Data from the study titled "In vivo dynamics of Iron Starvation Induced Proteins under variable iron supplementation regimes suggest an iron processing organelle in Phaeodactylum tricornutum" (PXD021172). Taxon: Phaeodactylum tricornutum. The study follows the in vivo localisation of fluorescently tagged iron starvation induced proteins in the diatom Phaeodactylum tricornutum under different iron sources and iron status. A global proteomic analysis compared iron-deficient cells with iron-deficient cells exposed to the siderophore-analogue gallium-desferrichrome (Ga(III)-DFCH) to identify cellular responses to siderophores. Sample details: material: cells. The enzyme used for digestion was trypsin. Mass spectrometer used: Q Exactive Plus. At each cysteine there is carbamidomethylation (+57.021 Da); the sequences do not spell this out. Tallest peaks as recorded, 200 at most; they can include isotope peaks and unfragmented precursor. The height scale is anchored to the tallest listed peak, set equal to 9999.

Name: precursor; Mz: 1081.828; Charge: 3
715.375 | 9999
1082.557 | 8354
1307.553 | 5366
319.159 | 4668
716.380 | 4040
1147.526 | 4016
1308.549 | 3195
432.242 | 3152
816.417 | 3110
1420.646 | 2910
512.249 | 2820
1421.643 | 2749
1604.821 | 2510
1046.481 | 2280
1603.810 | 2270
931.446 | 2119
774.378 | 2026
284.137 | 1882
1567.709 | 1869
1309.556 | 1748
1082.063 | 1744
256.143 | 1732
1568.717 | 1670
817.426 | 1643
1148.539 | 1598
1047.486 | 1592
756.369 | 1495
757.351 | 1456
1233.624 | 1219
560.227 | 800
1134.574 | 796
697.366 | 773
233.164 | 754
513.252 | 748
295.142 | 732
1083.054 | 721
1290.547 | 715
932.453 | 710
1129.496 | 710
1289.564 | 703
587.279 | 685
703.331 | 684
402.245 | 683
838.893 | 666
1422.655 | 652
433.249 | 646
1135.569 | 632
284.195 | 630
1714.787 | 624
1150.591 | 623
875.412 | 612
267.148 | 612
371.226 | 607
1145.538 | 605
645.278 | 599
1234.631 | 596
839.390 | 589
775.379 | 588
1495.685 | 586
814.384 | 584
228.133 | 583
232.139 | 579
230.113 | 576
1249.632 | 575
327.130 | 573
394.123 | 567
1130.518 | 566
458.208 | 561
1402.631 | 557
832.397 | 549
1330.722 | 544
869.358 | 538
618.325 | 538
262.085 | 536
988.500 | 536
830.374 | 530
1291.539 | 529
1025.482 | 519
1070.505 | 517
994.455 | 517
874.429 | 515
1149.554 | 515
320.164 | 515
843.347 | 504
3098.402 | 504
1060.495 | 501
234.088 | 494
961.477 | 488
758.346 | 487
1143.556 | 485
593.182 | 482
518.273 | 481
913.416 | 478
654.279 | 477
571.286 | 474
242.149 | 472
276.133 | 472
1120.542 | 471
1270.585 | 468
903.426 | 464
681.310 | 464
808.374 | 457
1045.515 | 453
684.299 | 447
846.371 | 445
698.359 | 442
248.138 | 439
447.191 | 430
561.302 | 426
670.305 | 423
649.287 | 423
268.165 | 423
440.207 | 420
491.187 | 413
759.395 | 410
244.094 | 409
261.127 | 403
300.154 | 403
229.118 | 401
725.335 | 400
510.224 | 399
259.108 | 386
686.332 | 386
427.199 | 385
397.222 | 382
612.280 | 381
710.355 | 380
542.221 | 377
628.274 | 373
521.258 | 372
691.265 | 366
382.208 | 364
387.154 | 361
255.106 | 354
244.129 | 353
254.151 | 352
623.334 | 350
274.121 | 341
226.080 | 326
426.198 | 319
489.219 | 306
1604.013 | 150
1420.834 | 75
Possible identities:
* GILSM[Oxidation]ANAGPNTNGSQFFICTDDTPWLDGK | 99%
Formula: C140H211N37O48S2
Matched intensity: 63%
Bond coverage: 18 of 29
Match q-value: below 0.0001
Protein: Peptidyl-prolyl cis-trans isomerase (PHATRDRAFT_34933, B7FX39)
Measured neutral mass: 3242.462 Da
Order not fixed by the main ion series: G1-L3, A6-N7, G9-T12, N13-Q16, D28-K30
Ions assigned: 319.159 y3+ | 432.242 y4+ | 618.325 y5+ | 715.375 y6+ | 816.417 y7+ | 931.446 y8+ | 1046.481 y9+ | 1147.526 y10+ | 1307.553 y11+ | 654.279 y11++ | 1420.646 y12+ | 1567.709 y13+ | 1714.787 y14+ | 284.195 b3+ | 371.226 b4+ | 518.273 b5+ | 703.331 b7+ | 774.378 b8+ | 1143.556 b12+ | 697.366 y6-H2O+ | 698.359 y6-NH3+ | 1129.496 y10-H2O+ | 1130.518 y10-NH3+ | 1289.564 y11-H2O+ | 1290.547 y11-NH3+ | 645.278 y11-H2O++ | 1402.631 y12-H2O+ | 913.416 y15-NH3++ | 571.286 b6-H2O+ | 756.369 b8-H2O+ | 757.351 b8-NH3+ | 814.384 b9-NH3+ | 1025.482 b11-NH3+ | 1060.495 prec-CH4SO+++ | 229.118 internal LD | 234.088 internal CT-CO | 248.138 internal QF-CO | 256.143 internal PW-CO | 262.085 internal CT | 267.148 internal FF-CO | 274.121 internal IC | 276.133 internal QF | 284.137 internal PW | 295.142 internal FF | 397.222 internal PWL | 512.249 internal PWLD | 320.164 y3+ 13C | 433.249 y4+ 13C | 513.252 internal PWLD 13C | 716.380 y6+ 13C | 775.379 b8+ 13C | 817.426 y7+ 13C | 932.453 y8+ 13C | 1047.486 y9+ 13C | 1148.539 y10+ 13C | 1308.549 y11+ 13C | 1309.556 y11+ 13C2 | 1421.643 y12+ 13C | 1422.655 y12+ 13C2 | 1568.717 y13+ 13C